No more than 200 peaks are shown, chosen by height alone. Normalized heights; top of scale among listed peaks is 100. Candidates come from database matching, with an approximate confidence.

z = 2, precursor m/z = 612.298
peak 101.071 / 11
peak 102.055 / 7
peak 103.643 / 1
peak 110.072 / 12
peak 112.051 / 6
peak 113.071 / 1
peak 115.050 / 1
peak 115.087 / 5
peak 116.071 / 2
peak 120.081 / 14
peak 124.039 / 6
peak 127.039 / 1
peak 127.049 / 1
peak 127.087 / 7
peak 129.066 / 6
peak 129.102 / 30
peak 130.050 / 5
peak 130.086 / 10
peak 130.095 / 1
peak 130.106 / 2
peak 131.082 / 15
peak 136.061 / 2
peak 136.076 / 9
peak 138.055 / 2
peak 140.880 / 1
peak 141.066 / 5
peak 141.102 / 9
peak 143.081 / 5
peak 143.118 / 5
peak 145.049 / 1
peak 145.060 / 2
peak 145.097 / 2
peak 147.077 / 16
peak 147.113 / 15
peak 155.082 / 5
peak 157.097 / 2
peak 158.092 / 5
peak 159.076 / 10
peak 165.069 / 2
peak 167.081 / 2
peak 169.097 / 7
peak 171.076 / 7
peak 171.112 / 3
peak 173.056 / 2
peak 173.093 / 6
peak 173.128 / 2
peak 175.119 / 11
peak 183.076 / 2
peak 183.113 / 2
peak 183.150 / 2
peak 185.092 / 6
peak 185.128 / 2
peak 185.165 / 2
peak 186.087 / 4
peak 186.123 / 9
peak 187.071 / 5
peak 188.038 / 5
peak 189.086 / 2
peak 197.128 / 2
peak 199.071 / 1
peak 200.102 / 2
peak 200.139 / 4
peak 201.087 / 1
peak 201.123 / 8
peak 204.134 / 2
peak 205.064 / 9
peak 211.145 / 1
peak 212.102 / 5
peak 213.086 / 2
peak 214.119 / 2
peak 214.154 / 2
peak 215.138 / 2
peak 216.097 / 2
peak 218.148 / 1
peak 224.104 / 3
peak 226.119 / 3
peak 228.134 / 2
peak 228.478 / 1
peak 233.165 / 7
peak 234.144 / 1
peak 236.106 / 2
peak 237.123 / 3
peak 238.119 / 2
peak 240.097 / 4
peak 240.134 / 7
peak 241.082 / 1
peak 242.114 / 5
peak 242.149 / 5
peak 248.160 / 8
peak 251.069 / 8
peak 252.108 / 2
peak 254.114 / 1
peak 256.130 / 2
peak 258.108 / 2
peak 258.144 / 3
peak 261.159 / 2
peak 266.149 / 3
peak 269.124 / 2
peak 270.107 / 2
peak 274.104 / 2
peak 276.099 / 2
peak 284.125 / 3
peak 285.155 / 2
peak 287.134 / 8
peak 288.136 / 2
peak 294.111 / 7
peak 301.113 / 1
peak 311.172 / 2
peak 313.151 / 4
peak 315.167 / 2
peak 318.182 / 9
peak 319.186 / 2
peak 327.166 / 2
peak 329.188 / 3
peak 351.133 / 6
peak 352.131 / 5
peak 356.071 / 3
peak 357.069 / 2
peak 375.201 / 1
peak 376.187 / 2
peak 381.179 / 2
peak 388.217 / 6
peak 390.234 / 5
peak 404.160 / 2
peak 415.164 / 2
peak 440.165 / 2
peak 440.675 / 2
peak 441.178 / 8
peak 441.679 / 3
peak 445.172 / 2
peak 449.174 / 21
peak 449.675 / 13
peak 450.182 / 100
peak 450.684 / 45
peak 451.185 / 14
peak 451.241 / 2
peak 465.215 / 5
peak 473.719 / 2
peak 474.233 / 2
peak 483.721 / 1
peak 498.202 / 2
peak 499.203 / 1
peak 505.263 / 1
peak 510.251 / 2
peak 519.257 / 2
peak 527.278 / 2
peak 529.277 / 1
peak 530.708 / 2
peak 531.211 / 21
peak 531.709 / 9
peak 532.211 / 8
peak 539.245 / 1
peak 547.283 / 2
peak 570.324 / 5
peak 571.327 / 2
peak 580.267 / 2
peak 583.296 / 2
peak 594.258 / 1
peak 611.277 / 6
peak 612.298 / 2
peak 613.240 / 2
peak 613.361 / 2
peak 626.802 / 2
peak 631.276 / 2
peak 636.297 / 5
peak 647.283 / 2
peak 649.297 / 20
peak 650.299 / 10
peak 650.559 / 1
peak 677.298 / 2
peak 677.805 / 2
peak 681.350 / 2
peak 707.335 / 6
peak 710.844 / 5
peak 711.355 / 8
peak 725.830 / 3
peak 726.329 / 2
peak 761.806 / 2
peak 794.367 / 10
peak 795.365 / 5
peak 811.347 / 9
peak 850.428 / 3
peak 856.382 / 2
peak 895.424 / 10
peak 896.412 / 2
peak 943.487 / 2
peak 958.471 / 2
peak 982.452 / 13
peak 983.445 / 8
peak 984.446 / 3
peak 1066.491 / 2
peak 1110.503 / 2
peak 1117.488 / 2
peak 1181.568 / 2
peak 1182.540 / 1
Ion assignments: 101.071 is a(2); 129.066 is b(2); 129.102 is y(1)-H2O; 130.086 is y(1)-NH3; 147.113 is y(1); 214.154 is a(3); 242.149 is b(3); 248.160 is y(2); 311.172 is b(4)-H2O; 390.234 is y(4); 505.263 is y(5); 612.298 is precursor++; 636.297 is y(6); 707.335 is y(7); 794.367 is y(8); 795.365 is y(8) iso1; 895.424 is y(9); 982.452 is y(10)
Candidate: AGISTSAMDAATK
Certainty: very high
Formula: C49H86N14O20S
Calculated monoisotopic mass: 1222.5864 Da
Explained intensity: 15%
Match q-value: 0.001
Protein match: Uncharacterized protein (D9Q98_009537, A0A9D4YSM2)
Location: 38-50
Organism: Chlorella vulgaris
Observed mass: 1222.581 Da
Stretches of unproven order: A1-G2

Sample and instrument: Sample species: Chlorella vulgaris. Conditions of this sample: material: whole cells; treatment: spark discharge; extract: pellet; time: directly processed. Protein cleavage by trypsin. How were the spectra acquired? On Q Exactive, using HCD.